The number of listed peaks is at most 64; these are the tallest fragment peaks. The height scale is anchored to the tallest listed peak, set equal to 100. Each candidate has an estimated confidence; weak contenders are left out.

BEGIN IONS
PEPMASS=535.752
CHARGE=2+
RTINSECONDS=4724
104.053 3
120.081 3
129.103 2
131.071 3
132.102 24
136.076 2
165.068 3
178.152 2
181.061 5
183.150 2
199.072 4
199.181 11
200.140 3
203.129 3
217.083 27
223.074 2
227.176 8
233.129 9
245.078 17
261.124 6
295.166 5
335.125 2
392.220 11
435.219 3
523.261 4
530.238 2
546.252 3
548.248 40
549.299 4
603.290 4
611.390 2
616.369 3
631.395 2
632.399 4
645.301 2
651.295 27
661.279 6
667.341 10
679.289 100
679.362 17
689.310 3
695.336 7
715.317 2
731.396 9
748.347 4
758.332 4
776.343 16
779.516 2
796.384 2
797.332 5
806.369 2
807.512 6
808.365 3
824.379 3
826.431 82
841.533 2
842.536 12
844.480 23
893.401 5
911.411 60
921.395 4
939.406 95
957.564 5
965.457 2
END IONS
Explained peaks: 132.102 -> y1, 295.166 -> y2, 392.220 -> y3, 523.261 -> y4, 679.362 -> y5, 826.431 -> y6, 245.078 -> b2, 548.248 -> b4, 679.289 -> b5, 776.343 -> b6, 939.406 -> b7, 530.238 -> b4-H2O, 661.279 -> b5-H2O, 758.332 -> b6-H2O, 921.395 -> b7-H2O, 217.083 -> a2, 651.295 -> a5, 748.347 -> a6, 911.411 -> a7, 233.129 -> internal PY-CO, 261.124 -> internal PY, 435.219 -> internal FRM, 104.053 -> imm M, 120.081 -> imm F, 136.076 -> imm Y
Interpretation: DEFRMPYL, confident
Elemental formula: C49H71N11O14S | Calculated mass: 1069.4903 Da | Explained intensity: 77% | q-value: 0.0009 | Protein match: Double-stranded RNA-binding protein Staufen homolog 1 (STAU1, O95793) | Residues: 401-408 | Taxon: Homo sapiens | Order not shown by the fragments: D1-E2

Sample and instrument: Organism of origin: Homo sapiens. Recorded for this sample: strain: HCT116; material: colon cancer cells. The peptides under study were measured in the absence of a protease digestion step. These spectra were measured on Orbitrap Fusion Lumos.